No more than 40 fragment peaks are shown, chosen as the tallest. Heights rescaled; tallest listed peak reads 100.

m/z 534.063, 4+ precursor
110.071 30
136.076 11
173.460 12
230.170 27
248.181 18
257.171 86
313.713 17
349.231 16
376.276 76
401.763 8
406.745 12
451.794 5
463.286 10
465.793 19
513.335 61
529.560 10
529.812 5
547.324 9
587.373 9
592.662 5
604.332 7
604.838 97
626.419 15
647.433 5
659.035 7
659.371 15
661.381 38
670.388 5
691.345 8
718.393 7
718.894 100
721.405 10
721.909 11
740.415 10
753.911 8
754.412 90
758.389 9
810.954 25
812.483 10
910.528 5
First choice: [TMT6plex]-K[TMT6plex]SQQYDLN[Deamidated]ALHK[TMT6plex]
ID confidence: 99%
Modified residues: a TMT 6/10/11-plex tag on the N-terminus, a TMT 6/10/11-plex tag on K1, deamidation on N8 and a TMT 6/10/11-plex tag on K12
Monoisotopic mass: 2132.2198 Da
Matched intensity: 83%
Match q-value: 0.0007
Order not fixed by the main ion series: K1-Q3
Peak labels:
110.071 → immonium H
136.076 → immonium Y
230.170 → intact tag
257.171 → y2++
313.713 → y3++
349.231 → y4++
376.276 → y1+
401.763 → b3++
406.745 → y5++
463.286 → y6++
465.793 → b4++
513.335 → y2+
529.560 → p-H2O++++
529.812 → p-H2O++++ M+1
547.324 → b5++
604.838 → b6++
626.419 → y3+
661.381 → b7++
718.894 → b8++
754.412 → b9++
810.954 → b10++
812.483 → y5+

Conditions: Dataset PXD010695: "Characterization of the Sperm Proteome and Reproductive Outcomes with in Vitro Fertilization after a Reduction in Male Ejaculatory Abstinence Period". Derived from Homo sapiens. Sample details: material: sperm from semen; clinical group: normal. Digested with trypsin. Fragmentation by HCD; spectra measured on Orbitrap Fusion.